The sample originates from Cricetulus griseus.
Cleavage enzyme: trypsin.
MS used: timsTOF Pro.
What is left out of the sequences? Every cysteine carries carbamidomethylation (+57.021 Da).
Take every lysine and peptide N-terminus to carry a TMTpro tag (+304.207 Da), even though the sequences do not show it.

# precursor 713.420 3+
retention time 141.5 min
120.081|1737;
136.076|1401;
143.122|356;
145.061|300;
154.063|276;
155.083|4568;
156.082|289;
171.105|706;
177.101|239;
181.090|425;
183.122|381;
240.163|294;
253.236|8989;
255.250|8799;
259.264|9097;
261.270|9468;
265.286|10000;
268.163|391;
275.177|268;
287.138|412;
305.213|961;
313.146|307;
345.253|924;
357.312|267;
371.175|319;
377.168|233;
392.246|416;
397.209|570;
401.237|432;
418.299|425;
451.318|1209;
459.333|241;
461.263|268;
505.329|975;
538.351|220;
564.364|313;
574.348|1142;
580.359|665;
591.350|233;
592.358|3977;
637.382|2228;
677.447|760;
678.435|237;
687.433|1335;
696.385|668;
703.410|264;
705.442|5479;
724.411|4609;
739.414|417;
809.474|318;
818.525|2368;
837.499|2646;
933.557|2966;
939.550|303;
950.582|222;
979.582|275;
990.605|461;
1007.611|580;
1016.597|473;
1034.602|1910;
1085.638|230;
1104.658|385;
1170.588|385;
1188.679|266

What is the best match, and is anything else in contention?
SISIIDTPGILSGEK
How sure: 99%

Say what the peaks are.
  705.442 b4
  724.411 y4
  592.358 b3
  933.557 b6
  837.499 y5
  818.525 b5
  637.382 y3
  1034.602 b7
  687.433 b4-H2O
  451.318 y1
  574.348 b3-H2O
  505.329 b2
  305.213 cleaved tag
  677.447 a4
  580.359 y2
  1007.611 y7
  1016.597 b7-H2O
  392.246 b1
  268.163 int(PGI)
  1104.658 y8
  564.364 a3
  1188.679 b9
  950.582 y6

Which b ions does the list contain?
b1, b2, b3, b4, b5, b6, b7 and b9.